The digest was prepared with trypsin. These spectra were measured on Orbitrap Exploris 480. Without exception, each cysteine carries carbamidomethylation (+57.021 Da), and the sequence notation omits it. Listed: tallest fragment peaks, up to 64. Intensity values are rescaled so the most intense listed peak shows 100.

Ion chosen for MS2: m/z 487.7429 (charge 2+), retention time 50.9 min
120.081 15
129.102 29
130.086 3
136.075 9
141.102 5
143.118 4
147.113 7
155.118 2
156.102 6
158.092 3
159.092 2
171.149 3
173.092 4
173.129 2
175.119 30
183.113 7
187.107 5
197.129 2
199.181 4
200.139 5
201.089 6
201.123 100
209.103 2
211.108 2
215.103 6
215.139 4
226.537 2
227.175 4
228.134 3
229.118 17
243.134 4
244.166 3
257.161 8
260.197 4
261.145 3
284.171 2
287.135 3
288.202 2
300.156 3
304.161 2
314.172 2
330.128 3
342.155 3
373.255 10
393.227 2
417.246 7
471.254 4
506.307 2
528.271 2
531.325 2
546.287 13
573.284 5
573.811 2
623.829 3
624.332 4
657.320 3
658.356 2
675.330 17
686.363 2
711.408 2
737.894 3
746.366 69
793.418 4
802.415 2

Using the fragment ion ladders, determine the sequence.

The neutral mass of the precursor (m/z 487.7429, 2+) is 973.471 Da.

y-ion ladder, read starting at the C-terminus, from H2O plus a proton (19.018):
y1 175.119: +156.101 = R
y2 304.161: +129.042 = E
y3 417.246: +113.085 = L/I
y4 546.287: +129.041 = E
y5 675.330: +129.043 = E
y6 746.366: +71.036 = A
From the final y ion to the whole peptide (MH+): 228.11 = a gap, perhaps D + L/I, or E + V, or M + P

b ladder from the N-terminus, baseline proton = 1.007:
b2 229.118: +228.111 = a gap, perhaps D + L/I, or E + V, or M + P
b3 300.156: +71.038 = A

That gives [gap 228.111]AEELER; these steps do not settle the rest. Any L could be I.

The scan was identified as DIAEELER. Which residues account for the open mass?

The gap of 228.111 is DI, calculated 228.111.
Calculated mass 973.472 Da; observed 973.471 Da.

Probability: 0.99
Matched peaks: y1 175.12; y2 304.16; y3 417.25; y4 546.29; y5 675.33; y6 746.37; b2 229.12; b3 300.16; y1-NH3 158.09; y2-NH3 287.14; y4-H2O 528.27; y5-H2O 657.32; b2-H2O 211.11; a2 201.12; internal EL-CO 215.14; internal EL 243.13; internal IAE 314.17; internal AEE 330.13